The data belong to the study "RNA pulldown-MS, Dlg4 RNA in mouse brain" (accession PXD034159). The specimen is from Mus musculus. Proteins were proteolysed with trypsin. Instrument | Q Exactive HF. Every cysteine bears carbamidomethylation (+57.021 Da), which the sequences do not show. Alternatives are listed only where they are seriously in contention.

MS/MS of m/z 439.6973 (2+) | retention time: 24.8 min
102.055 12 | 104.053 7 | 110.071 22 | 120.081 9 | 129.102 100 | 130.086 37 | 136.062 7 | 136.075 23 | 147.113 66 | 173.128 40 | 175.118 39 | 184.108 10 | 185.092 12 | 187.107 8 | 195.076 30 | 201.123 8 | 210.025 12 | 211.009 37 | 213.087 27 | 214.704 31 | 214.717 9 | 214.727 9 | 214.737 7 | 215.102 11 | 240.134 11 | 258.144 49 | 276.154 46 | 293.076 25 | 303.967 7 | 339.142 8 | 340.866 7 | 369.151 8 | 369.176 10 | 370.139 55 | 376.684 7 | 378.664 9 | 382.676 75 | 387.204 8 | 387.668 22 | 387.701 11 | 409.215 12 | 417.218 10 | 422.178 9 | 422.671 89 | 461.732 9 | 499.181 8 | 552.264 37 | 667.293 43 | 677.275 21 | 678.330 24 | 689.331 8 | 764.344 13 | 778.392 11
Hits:
1. NPDFEEK	0.98
Modifications: none
Theoretical neutral mass: 877.3818 Da
Mass error: -2.0 ppm
Explained intensity: 43%
Cleavages seen: 5 of 6
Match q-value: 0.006
Species: Mus musculus
Stretches of unproven order: F4-E5
Peak labels: imm E at 102.055, imm F at 120.081, y1-H2O at 129.102, y1-NH3 at 130.086, y1 at 147.113, a2 at 184.108, b2-NH3 at 195.076, y2-H2O at 258.144, y2 at 276.154, y6++ at 382.676, y4 at 552.264, y5 at 667.293, y6 at 764.344